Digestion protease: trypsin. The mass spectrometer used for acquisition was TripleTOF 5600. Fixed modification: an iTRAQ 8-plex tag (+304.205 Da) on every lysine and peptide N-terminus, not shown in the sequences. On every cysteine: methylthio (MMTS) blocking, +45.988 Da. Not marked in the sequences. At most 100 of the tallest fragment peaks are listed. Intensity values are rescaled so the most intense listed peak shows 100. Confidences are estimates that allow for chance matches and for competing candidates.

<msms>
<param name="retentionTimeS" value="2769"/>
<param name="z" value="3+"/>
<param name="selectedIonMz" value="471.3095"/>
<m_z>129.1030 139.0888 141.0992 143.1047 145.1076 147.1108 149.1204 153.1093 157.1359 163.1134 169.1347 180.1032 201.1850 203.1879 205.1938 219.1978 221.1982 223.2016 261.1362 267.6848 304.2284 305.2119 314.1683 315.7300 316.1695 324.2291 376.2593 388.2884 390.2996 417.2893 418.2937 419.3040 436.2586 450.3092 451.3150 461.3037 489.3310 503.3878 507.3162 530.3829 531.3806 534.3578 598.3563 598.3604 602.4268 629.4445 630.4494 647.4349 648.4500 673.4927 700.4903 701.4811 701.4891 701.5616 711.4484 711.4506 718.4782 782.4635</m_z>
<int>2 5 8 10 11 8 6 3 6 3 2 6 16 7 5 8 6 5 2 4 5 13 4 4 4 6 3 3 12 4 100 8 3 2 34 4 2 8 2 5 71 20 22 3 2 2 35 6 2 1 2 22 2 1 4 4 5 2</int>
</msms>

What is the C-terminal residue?
Lysine (K)

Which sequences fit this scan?
1. LIVALM[Oxidation]K: 98%

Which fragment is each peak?
305.21: intact tag | 390.30: a1 | 418.29: b1 | 451.32: y1 | 503.39: a2 | 531.38: b2 | 534.36: y2-CH4SO | 598.36: y2 | 630.45: b3 | 647.43: y3-CH4SO | 673.49: a4 | 701.49: b4 | 711.45: y3 | 718.48: y4-CH4SO | 782.46: y4

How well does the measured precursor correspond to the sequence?
The m/z should be 471.3104 in theory, so the error is -1.9 ppm.